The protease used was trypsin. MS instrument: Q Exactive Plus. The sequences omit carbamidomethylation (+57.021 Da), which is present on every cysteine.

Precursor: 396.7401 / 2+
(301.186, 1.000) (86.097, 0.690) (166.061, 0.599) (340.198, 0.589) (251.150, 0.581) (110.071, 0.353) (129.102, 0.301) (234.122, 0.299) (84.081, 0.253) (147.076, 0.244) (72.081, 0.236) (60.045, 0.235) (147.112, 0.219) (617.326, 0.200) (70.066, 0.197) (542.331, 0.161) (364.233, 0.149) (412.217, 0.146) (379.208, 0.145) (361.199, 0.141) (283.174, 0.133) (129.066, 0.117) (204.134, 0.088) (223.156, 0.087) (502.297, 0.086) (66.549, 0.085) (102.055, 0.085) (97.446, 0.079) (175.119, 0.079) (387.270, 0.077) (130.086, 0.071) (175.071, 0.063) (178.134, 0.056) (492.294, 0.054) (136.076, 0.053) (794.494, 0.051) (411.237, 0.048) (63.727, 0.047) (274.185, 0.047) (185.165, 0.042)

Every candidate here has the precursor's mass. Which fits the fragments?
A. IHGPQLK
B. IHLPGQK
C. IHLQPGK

Pick C, IHLQPGK. b and y ions matched in the spectrum: 4 for A, 5 for B and 8 for C.

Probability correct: 99%
Ion assignments:
mz,ion
301.19,y3
86.10,L/I immonium
340.20,y6++
251.15,b2
110.07,H immonium
129.10,y1-H2O
84.08,K-NH3 immonium
147.11,y1
70.07,P immonium
542.33,y5
364.23,b3
412.22,y4-NH3
379.21,int. HLQ
283.17,y3-H2O
204.13,y2
223.16,a2
130.09,y1-NH3
492.29,b4
411.24,y4-H2O